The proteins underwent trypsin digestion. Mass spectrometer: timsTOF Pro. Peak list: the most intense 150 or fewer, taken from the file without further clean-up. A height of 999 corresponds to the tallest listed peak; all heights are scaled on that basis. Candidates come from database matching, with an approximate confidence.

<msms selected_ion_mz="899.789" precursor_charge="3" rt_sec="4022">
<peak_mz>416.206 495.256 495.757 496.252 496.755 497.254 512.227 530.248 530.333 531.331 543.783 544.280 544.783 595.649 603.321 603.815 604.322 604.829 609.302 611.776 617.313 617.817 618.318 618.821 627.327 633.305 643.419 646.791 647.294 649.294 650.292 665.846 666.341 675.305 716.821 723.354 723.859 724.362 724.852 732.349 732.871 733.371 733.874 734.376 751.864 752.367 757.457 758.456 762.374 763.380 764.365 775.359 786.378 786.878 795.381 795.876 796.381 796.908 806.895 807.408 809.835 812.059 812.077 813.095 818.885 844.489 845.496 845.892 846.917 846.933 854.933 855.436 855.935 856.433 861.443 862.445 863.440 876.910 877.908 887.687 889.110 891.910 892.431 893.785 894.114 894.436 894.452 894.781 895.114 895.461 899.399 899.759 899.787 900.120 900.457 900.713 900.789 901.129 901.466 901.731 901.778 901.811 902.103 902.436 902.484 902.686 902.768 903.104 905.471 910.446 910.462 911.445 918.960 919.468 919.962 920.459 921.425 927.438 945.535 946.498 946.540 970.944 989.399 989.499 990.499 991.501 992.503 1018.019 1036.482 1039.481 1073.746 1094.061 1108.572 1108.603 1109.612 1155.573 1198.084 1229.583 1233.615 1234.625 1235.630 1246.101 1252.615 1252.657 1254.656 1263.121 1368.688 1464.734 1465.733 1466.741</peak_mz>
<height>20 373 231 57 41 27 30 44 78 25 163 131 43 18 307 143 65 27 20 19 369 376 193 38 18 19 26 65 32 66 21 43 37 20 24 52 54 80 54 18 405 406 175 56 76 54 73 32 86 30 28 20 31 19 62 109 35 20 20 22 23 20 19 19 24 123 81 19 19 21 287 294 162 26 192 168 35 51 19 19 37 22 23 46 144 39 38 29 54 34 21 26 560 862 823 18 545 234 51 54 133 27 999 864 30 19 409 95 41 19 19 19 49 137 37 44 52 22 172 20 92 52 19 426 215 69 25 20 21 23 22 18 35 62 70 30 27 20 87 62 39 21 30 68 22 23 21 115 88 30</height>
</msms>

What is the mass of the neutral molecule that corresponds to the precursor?
Taking the proton mass 1.00728 off the m/z and then multiplying by 3 gives 2696.345 Da.

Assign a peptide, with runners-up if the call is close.
TC(cam)IHHLVQPFPDGSYTSNIELLR, probability 99%

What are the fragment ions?
495.256 b8^2+, 495.757 b8^2+ isotope, 512.227 b4, 530.333 y4, 543.783 b9^2+, 544.280 b9^2+ isotope, 544.783 b9^2+ 2nd isotope, 617.313 b10^2+, 617.817 y11-H2O^2+, 618.318 y11-H2O^2+ isotope, 618.821 y11-H2O^2+ 2nd isotope, 643.419 y5, 649.294 b5, 650.292 b5 isotope, 665.846 b11^2+, 723.354 b12^2+, 723.859 y13-H2O^2+, 724.362 y13-NH3^2+, 732.871 y13^2+, 733.371 y13^2+ isotope, 733.874 y13^2+ 2nd isotope, 734.376 a6, 751.864 b13^2+, 752.367 b13^2+ isotope, 757.457 y6, 758.456 y6 isotope, 762.374 b6, 763.380 b6 isotope, 786.378 b14-H2O^2+, 786.878 b14-H2O^2+ isotope, 795.381 b14^2+, 795.876 b14^2+ isotope, 796.381 b14^2+ 2nd isotope, 844.489 y7, 845.496 y7 isotope, 854.933 y15^2+, 855.436 y15^2+ isotope, 855.935 y15^2+ 2nd isotope, 856.433 y15^2+ 3rd isotope, 861.443 b7, 862.445 b7 isotope, 876.910 b15^2+, 893.785 parent-H2O^3+, 894.114 parent-NH3^3+, 894.452 parent-NH3^3+ isotope, 894.781 parent-NH3^3+ 2nd isotope, 895.114 parent-NH3^3+ 3rd isotope, 899.787 parent^3+, 900.120 parent^3+ isotope, 900.457 parent^3+ 2nd isotope, 900.789 parent^3+ 3rd isotope, 910.446 y16-NH3^2+, 918.960 y16^2+, 927.438 b16^2+, 945.535 y8, 946.540 y8 isotope, 970.944 b17^2+, 989.499 b8, 990.499 b8 isotope, 991.501 b8 2nd isotope, 992.503 b8 3rd isotope, 1108.603 y9, 1109.612 y9 isotope, 1233.615 b10, 1234.625 b10 isotope, 1235.630 b10 2nd isotope, 1252.657 y11, 1464.734 y13, 1465.733 y13 isotope, 1466.741 y13 2nd isotope

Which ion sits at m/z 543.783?
The ion observed at m/z 543.783 is b9^2+. It represents the first 9 residues (TCIHHLVQP), charge 2+.